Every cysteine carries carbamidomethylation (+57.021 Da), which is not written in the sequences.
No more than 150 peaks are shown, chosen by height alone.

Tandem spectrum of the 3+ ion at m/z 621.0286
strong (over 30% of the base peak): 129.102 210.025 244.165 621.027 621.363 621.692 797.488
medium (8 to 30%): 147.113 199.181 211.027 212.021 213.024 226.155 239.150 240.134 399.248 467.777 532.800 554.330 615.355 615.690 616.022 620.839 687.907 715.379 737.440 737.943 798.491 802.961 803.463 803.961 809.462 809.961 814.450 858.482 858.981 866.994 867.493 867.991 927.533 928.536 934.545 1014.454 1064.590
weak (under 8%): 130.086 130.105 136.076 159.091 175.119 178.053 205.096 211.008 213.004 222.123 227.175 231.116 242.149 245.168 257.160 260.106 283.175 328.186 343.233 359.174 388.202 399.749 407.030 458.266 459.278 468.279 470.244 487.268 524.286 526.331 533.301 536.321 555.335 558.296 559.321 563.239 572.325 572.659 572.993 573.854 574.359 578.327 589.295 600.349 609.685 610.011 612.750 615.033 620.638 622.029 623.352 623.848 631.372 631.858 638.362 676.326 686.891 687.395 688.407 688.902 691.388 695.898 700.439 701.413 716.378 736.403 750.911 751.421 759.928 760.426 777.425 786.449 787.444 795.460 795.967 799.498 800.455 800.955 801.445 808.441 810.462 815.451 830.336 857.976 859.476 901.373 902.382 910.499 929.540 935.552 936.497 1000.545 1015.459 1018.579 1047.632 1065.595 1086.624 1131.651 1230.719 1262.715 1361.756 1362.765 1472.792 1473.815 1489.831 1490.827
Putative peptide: KQMVIDVLHPGKATVPK
Assignment confidence: almost certain
Modifications: none | Molecular formula: C84H145N23O22S | Mass error: -0.8 ppm | Explained intensity: 76% | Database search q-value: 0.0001 | Protein's organism: Homo sapiens | Measured neutral mass: 1860.064 Da
Labelled peaks: 147.11 y1 | 244.17 y2 | 343.23 y3 | 700.44 y7 | 797.49 y8 | 399.25 y8++ | 934.55 y9 | 467.78 y9++ | 1047.63 y10 | 573.85 y11++ | 631.37 y12++ | 687.91 y13++ | 737.44 y14++ | 802.96 y15++ | 866.99 y16++ | 578.33 y16+++ | 257.16 b2 | 388.20 b3 | 487.27 b4 | 600.35 b5 | 715.38 b6 | 814.45 b7 | 927.53 b8 | 1064.59 b9 | 532.80 b9++ | 759.93 b14++ | 809.46 b15++ | 129.10 y1-H2O | 130.09 y1-NH3 | 226.16 y2-H2O | 858.48 y16-NH3++ | 239.15 b2-H2O | 240.13 b2-NH3 | 470.24 b4-NH3 | 910.50 b8-NH3 | 524.29 b9-NH3++ | 572.33 b10-H2O++ | 750.91 b14-H2O++ | 751.42 b14-NH3++ | 800.46 b15-H2O++ | 459.28 a4 | 786.45 a7 | 615.03 precursor-H2O+++ | 615.36 precursor-NH3+++ | 621.03 precursor+++ | 231.12 internal MV | 260.11 internal QM | 283.18 internal PGK | 328.19 internal VID | 359.17 internal QMV | 554.33 internal PGKATV | 130.11 y1-H2O iso1 | 245.17 y2 iso1 | 399.75 y8++ iso1 | 468.28 y9++ iso1 | 533.30 b9++ iso1 | 555.34 internal PGKATV iso1 | 574.36 y11++ iso1 | 615.69 precursor-NH3+++ iso1 | 616.02 precursor-NH3+++ iso2 | 621.36 precursor+++ iso1 | 621.69 precursor+++ iso2 | 622.03 precursor+++ iso3 | 688.41 y13++ iso1 | 716.38 b6 iso1 | 737.94 y14++ iso1 | 760.43 b14++ iso1 | 798.49 y8 iso1 | 799.50 y8 iso2 | 800.96 b15-H2O++ iso1 | 803.46 y15++ iso1 | 803.96 y15++ iso2 | 809.96 b15++ iso1 | 810.46 b15++ iso2 | 815.45 b7 iso1 | 858.98 y16-NH3++ iso1 | 859.48 y16-NH3++ iso2 | 867.49 y16++ iso1 | 867.99 y16++ iso2 | 928.54 b8 iso1 | 929.54 b8 iso2 | 935.55 y9 iso1 | 1065.60 b9 iso1

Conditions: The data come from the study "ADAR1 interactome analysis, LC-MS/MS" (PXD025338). In terms of species, the sample is from Homo sapiens. Recorded for this sample: strain: HEK-293T; material: cells. The digest was prepared with trypsin. Fragmentation: HCD; instrument: Q Exactive.